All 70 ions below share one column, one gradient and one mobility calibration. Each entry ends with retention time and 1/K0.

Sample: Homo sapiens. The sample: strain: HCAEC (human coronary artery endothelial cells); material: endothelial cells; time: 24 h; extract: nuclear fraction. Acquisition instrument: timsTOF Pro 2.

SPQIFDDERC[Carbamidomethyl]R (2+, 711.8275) RT 13.2 min; 1/K0 = 0.983
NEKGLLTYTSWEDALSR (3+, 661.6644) RT 39.7 min; 1/K0 = 0.846
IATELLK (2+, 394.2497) RT 18.2 min; 1/K0 = 0.751
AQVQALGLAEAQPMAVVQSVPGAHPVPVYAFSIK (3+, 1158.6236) RT 49.6 min; 1/K0 = 1.145
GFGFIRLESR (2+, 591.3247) RT 28.7 min; 1/K0 = 0.931
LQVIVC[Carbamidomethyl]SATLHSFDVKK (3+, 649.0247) RT 30.1 min; 1/K0 = 0.905
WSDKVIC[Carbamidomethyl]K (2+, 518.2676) RT 11.2 min; 1/K0 = 0.861
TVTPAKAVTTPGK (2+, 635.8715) RT 9.5 min; 1/K0 = 0.992
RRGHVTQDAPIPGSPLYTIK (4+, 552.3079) RT 21.0 min; 1/K0 = 0.866
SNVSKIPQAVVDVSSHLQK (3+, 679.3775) RT 28.3 min; 1/K0 = 0.958
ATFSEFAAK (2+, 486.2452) RT 18.0 min; 1/K0 = 0.797
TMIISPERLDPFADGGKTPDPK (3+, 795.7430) RT 36.8 min; 1/K0 = 1.054
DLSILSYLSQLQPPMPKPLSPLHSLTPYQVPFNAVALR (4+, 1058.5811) RT 53.4 min; 1/K0 = 0.970
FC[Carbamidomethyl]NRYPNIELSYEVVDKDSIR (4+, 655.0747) RT 34.1 min; 1/K0 = 0.916
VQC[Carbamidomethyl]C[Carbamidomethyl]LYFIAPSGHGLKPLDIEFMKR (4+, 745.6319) RT 43.0 min; 1/K0 = 0.987
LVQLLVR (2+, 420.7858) RT 26.6 min; 1/K0 = 0.773
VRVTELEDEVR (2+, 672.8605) RT 19.2 min; 1/K0 = 0.967
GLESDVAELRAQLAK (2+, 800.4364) RT 35.9 min; 1/K0 = 1.092
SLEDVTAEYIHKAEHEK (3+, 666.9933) RT 27.2 min; 1/K0 = 0.928
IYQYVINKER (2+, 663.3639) RT 13.7 min; 1/K0 = 0.992
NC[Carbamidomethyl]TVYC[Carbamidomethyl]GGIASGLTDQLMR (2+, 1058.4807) RT 40.4 min; 1/K0 = 1.166
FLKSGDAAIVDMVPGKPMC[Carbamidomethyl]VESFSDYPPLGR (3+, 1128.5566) RT 44.9 min; 1/K0 = 1.135
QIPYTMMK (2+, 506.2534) RT 21.6 min; 1/K0 = 0.876
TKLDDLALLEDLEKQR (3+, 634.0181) RT 39.4 min; 1/K0 = 0.928
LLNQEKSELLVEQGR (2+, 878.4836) RT 20.8 min; 1/K0 = 1.101
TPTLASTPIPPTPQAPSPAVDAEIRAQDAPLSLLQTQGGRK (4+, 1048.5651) RT 44.7 min; 1/K0 = 1.126
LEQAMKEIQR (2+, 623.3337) RT 11.0 min; 1/K0 = 0.953
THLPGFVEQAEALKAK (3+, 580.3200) RT 26.2 min; 1/K0 = 0.904
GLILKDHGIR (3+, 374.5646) RT 12.2 min; 1/K0 = 0.729
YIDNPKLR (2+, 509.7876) RT 10.2 min; 1/K0 = 0.865
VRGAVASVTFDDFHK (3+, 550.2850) RT 20.9 min; 1/K0 = 0.878
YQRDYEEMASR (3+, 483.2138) RT 9.8 min; 1/K0 = 0.753
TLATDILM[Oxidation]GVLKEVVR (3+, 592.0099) RT 52.6 min; 1/K0 = 0.865
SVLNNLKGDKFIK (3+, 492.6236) RT 20.8 min; 1/K0 = 0.827
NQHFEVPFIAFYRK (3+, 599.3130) RT 37.4 min; 1/K0 = 0.872
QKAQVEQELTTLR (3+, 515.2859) RT 18.0 min; 1/K0 = 0.779
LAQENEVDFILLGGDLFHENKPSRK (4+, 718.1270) RT 43.8 min; 1/K0 = 0.912
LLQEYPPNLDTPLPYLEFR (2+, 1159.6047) RT 50.6 min; 1/K0 = 1.257
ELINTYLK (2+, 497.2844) RT 25.7 min; 1/K0 = 0.858
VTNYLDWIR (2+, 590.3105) RT 39.6 min; 1/K0 = 0.894
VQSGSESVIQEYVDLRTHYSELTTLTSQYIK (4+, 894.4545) RT 48.9 min; 1/K0 = 0.918
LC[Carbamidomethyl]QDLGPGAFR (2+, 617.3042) RT 23.2 min; 1/K0 = 0.901
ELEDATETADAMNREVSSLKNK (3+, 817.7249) RT 28.6 min; 1/K0 = 0.964
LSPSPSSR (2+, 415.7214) RT 7.7 min; 1/K0 = 0.755
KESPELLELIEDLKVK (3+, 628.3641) RT 45.4 min; 1/K0 = 0.901
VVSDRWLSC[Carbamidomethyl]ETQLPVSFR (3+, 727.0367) RT 40.1 min; 1/K0 = 0.871
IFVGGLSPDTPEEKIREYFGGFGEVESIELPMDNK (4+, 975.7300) RT 51.0 min; 1/K0 = 0.928
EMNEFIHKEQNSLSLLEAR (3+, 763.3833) RT 33.6 min; 1/K0 = 0.964
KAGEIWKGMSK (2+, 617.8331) RT 10.2 min; 1/K0 = 0.940
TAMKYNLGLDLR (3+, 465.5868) RT 28.5 min; 1/K0 = 0.797
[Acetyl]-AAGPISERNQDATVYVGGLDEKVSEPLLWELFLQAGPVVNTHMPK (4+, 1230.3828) RT 52.5 min; 1/K0 = 1.327
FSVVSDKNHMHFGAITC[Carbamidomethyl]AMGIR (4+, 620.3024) RT 32.9 min; 1/K0 = 0.885
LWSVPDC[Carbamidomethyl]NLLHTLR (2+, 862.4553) RT 41.4 min; 1/K0 = 1.099
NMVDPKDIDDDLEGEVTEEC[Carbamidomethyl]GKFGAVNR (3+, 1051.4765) RT 39.0 min; 1/K0 = 1.054
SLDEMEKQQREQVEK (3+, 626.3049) RT 10.6 min; 1/K0 = 0.860
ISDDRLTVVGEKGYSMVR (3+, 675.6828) RT 24.3 min; 1/K0 = 0.966
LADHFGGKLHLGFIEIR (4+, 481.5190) RT 35.7 min; 1/K0 = 0.841
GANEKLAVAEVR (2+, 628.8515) RT 12.5 min; 1/K0 = 0.950
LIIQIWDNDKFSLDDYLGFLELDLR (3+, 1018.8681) RT 54.3 min; 1/K0 = 1.006
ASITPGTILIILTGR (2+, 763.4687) RT 52.4 min; 1/K0 = 1.032
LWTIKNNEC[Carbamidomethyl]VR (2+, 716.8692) RT 17.0 min; 1/K0 = 0.997
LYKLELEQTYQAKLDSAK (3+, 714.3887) RT 27.3 min; 1/K0 = 0.957
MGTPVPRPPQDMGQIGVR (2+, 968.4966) RT 27.7 min; 1/K0 = 1.142
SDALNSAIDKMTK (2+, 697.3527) RT 22.2 min; 1/K0 = 0.978
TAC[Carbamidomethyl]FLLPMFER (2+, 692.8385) RT 47.1 min; 1/K0 = 0.938
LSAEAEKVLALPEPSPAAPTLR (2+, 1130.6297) RT 37.8 min; 1/K0 = 1.369
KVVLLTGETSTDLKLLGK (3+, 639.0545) RT 33.0 min; 1/K0 = 0.926
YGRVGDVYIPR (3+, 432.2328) RT 19.6 min; 1/K0 = 0.722
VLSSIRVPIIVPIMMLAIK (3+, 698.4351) RT 53.3 min; 1/K0 = 0.995
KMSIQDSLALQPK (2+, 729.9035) RT 23.4 min; 1/K0 = 1.028